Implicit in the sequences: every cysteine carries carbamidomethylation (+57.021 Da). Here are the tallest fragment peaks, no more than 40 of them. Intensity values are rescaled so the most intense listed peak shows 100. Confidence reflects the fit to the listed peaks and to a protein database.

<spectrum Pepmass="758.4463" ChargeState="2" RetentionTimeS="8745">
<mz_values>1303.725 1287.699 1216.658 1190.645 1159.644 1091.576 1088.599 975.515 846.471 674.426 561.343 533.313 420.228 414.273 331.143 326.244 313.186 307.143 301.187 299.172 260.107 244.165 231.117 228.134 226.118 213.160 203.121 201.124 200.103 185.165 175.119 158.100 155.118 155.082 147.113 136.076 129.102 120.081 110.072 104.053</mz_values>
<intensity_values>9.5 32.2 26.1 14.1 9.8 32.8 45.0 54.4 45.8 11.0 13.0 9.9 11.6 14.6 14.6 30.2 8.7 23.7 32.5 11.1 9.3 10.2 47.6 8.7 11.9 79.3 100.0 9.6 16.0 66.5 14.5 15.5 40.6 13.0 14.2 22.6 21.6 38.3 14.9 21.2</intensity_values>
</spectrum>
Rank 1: LVLVTEQSLLICK 0.99
Modified residues: only the fixed ones; Calculated monoisotopic mass: 1514.8742 Da; Precursor mass error: +2.5 ppm; Backbone bonds with an ion: 7 of 12; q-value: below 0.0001; Protein match: Tumor protein p63-regulated gene 1-like protein (TPRG1L, Q5T0D9); Species: Homo sapiens
Fragment matches:
m/z 129.102: y1-H2O
m/z 147.113: y1
m/z 185.165: a2
m/z 213.160: b2
m/z 307.143: y2
m/z 326.244: b3
m/z 420.228: y3
m/z 533.313: y4
m/z 1091.576: y9
m/z 1190.645: y10
m/z 1303.725: y11
Looks chimeric with: VMAGALEGDLFIGPK, 2+, precursor 759.41. Ions: b2 231.117, y2 244.165, y3 301.187, y4 414.273, y5 561.343, y6 674.426, y8 846.471, y9 975.515, y10 1088.599, y12 1216.658, y13 1287.699

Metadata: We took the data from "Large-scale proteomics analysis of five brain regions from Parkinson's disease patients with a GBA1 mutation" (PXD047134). The sample is from Homo sapiens. Non-targeted proteomics of post-mortem brain tissue from Parkinson's disease patients with a GBA1 mutation, idiopathic Parkinson's disease patients and matched controls. The study asks how protein levels and pathways differ between these groups across five brain regions. Conditions of this sample: material: brain tissue; clinical group: idiopathic Parkinson's disease. Cleaved with trypsin. The spectra come from Q Exactive HF, and fragmentation was by HCD.